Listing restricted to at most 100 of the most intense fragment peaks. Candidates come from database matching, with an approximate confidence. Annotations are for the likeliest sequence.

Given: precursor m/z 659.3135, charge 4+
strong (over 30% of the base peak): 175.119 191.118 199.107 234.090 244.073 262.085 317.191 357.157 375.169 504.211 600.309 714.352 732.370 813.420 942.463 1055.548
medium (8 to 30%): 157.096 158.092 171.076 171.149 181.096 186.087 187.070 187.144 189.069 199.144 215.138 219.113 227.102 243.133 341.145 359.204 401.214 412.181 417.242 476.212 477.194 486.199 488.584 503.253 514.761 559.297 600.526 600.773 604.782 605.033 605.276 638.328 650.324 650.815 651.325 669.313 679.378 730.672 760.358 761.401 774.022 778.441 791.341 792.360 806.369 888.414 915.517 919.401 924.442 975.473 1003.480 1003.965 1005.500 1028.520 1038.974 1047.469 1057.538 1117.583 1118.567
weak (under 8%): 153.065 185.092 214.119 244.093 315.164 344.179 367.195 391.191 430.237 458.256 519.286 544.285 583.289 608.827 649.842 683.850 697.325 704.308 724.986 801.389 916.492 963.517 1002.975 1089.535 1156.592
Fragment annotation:
| m/z | ion |
|---|---|
| 732.370 | y(14)^2+ |
| 191.118 | a(2) |
| 605.033 | y(23)^4+ iso1 |
| 679.378 | y(6) |
| 604.782 | y(23)^4+ |
| 219.113 | b(2) |
| 915.517 | y(8) |
| 730.672 | y(21)^3+ |
| 778.441 | y(7) |
| 417.242 | y(4) |
| 919.401 | b(9) |
| 488.584 | y(14)^3+ |
| 458.256 | y(8)^2+ |
| 683.850 | y(13)^2+ |
| 1002.975 | y(19)^2+ |
Leading candidate: FAPENASAMDHPGEGHAHVYVNGVK
Conf.: fairly confident
Calculated mass: 2633.2081 Da; Precursor error: +6.4 ppm; Backbone bonds with an ion: 10 of 24; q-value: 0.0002; Source protein: DUF4399 domain-containing protein (SPO2877, Q5LPH1); Residues: 91-115; Species: Ruegeria pomeroyi; Residues the ladder does not order: F1-A2, P3-E4, N5-A6, S7-M9, D10-H11, G13-A17, Y20-V21, N22-K25
Further peaks fit a co-eluting peptide: C[Carbamidomethyl]TLEVNPADAAR, 2+, precursor 658.82. Ions: y(1) 175.119, b(2) 262.085, y(3) 317.191, b(3) 375.169, b(4) 504.211, y(6) 600.309, y(7) 714.352, y(8) 813.420, y(9) 942.463, y(10) 1055.548, y(11) 1156.592

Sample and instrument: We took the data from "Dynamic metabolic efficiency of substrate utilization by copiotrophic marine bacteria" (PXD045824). The study covers Alteromonas macleodii and Ruegeria pomeroyi DSS-3. Experimental condition: strain: DSS-3; material: cells; medium: acetate. For digestion, trypsin was used. For these measurements the instrument was Orbitrap Fusion.